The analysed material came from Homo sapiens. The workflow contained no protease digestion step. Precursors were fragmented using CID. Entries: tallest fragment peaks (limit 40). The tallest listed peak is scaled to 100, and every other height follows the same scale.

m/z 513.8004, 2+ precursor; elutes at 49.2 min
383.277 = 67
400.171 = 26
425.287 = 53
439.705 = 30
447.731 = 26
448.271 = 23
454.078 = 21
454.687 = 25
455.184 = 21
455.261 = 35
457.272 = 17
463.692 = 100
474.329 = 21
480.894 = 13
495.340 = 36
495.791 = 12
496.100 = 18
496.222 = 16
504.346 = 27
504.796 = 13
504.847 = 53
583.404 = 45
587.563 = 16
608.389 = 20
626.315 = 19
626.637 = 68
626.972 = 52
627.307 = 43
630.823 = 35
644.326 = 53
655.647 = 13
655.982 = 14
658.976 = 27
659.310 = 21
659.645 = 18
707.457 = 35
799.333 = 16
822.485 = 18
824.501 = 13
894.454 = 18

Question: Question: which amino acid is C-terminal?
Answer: Valine, i.e. V.

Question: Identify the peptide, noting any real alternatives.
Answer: RLLPQVDSV 0.99

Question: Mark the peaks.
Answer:
* 644.326 = y6
* 383.277 = b3
* 608.389 = b5
* 707.457 = b6
* 822.485 = b7
* 455.261 = b8^2
* 626.315 = y6-H2O
* 504.796 = precursor-H2O^2

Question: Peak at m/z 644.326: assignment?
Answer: The peak at m/z 644.326 is the ion y6, which here means the last 6 residues (PQVDSV), charge 1+.

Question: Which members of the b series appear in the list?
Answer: b3, b5, b6, b7 and b8.